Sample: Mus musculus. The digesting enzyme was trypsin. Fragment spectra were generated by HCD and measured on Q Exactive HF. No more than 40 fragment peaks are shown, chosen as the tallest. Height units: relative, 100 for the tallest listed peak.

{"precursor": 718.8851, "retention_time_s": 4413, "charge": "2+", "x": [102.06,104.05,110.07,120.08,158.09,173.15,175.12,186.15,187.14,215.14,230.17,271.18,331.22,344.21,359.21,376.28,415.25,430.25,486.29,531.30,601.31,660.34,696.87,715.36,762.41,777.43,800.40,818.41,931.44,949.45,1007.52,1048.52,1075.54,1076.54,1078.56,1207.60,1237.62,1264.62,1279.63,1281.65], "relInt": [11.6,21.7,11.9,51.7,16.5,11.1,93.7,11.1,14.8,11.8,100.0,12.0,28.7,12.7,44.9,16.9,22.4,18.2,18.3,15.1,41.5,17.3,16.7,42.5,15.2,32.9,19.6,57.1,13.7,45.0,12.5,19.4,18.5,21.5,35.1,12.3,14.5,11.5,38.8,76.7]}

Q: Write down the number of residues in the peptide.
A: 11 residues.

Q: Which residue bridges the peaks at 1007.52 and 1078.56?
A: Taking the difference yields 71.04, in agreement with alanine (A), residue mass 71.04.

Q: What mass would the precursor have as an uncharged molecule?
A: (m/z − 1.00728) × 2 = 1435.756 Da.

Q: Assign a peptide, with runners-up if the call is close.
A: [TMT6plex]-EATEGTMVTLR
ID confidence: 99%

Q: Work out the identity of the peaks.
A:
102.06 imm. E
104.05 imm. M
158.09 y1-NH3
175.12 y1
187.14 internal TL-CO
215.14 internal TL
230.17 cleaved tag
271.18 y2-NH3
331.22 a1
359.21 b1
430.25 b2
531.30 b3
660.34 b4
777.43 y7
800.40 b6-H2O
818.41 b6
931.44 b7-H2O
949.45 b7
1007.52 y9
1048.52 b8
1078.56 y10

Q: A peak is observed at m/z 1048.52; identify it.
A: That peak, m/z 1048.52, is b8: the first 8 residues (EATEGTMV), charge 1+.

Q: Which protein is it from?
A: Obscurin (Obscn, A2AAJ9), residues 4405 to 4415.

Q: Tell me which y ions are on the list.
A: y1, y7, y9 and y10.